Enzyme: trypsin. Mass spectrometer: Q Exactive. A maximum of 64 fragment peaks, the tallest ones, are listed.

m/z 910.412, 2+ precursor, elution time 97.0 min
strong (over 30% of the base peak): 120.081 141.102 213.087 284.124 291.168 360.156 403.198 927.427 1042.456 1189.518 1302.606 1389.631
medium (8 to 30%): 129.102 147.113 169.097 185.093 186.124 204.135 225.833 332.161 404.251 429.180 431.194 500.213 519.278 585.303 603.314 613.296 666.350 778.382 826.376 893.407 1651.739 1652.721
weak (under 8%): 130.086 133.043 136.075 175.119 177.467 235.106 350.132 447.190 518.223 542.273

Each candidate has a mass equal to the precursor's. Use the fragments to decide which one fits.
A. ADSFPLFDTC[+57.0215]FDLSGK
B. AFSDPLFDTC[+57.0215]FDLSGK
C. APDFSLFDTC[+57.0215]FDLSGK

Choice C, APDFSLFDTC[+57.0215]FDLSGK.

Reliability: very high, 99%
Peak labels: 120.081 -> imm(F), 129.102 -> y1-H2O, 130.086 -> y1-NH3, 133.043 -> imm(C(cam)), 141.102 -> a2, 147.113 -> y1, 169.097 -> b2, 185.093 -> internal PD-CO, 186.124 -> y2-H2O, 204.135 -> y2, 213.087 -> internal PD, 235.106 -> internal FS, 284.124 -> b3, 291.168 -> y3, 350.132 -> internal DFS, 360.156 -> internal PDF, 403.198 -> a4, 404.251 -> y4, 431.194 -> b4, 447.190 -> internal PDFS, 500.213 -> b5-H2O, 518.223 -> b5, 519.278 -> y5, 613.296 -> b6-H2O, 666.350 -> y6, 778.382 -> b7, 826.376 -> y7, 893.407 -> b8, 927.427 -> y8, 1042.456 -> y9, 1189.518 -> y10, 1302.606 -> y11, 1389.631 -> y12, 1651.739 -> y14